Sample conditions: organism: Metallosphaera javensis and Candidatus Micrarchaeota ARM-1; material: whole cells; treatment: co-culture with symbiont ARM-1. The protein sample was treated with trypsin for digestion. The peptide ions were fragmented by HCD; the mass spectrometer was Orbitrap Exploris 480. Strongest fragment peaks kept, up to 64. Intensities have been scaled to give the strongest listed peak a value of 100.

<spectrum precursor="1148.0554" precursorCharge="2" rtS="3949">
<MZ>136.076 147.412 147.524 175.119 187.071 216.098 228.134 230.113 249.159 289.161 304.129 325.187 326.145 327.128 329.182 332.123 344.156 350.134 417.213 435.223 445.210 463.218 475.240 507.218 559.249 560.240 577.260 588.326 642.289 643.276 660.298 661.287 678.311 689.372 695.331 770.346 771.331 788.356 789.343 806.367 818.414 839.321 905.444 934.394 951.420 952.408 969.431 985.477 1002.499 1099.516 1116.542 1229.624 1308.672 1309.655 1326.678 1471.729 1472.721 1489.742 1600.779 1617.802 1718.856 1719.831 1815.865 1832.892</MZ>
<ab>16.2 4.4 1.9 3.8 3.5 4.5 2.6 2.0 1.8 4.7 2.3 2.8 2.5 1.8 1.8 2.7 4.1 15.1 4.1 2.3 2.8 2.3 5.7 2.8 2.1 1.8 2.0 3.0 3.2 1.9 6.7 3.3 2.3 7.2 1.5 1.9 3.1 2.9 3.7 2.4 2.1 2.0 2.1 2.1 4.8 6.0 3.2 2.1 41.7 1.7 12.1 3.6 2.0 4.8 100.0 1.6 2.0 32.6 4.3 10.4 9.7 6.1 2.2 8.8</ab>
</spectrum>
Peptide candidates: none found
Observed mass: 2294.096 Da